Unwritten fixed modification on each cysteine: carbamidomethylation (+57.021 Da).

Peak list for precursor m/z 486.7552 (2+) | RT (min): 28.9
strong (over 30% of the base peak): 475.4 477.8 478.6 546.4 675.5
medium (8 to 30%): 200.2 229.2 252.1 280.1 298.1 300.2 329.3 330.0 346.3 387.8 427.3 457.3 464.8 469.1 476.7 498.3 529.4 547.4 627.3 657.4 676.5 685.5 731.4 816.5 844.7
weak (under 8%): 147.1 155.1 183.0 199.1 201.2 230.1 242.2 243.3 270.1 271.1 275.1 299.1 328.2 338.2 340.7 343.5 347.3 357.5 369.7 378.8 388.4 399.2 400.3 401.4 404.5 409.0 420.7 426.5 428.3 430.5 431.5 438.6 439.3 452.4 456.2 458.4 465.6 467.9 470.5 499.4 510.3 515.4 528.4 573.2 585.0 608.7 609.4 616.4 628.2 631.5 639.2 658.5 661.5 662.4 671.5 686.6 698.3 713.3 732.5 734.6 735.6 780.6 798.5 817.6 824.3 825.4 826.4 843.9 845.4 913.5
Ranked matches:
1. (pyro)-QSVEAEAKK 0.99
PTMs: cyclisation to pyroglutamate on the N-terminus
Elemental formula: C41H69N11O16
Calculated monoisotopic mass: 971.4924 Da
Precursor error: +3.6 ppm
Share of listed intensity explained: 56%
Taxon: Rhizobium leguminosarum
Peak annotations: 147.1 y1; 199.1 b2; 229.2 y4-H2O²⁺; 270.1 a3; 298.1 b3; 329.3 y3-NH3 or y6-H2O²⁺; 346.3 y3; 387.8 y7²⁺; 427.3 b4; 428.3 b4+i; 457.3 y4-H2O; 475.4 y4; 477.8 precursor-H2O²⁺; 498.3 b5; 499.4 b5+i; 528.4 y5-H2O; 529.4 y5-NH3; 546.4 y5; 547.4 y5+i; 627.3 b6; 628.2 b6+i; 657.4 y6-H2O; 658.5 y6-H2O+i; 675.5 y6; 676.5 y6+i; 698.3 b7

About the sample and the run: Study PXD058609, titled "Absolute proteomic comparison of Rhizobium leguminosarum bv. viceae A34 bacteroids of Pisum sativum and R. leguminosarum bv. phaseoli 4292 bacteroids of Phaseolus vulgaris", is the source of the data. The sample: material: root nodule bacteroids. The protease here was trypsin. Acquired on LTQ Orbitrap with CID. Low-resolution MS/MS; allow 0.5 m/z on fragment masses.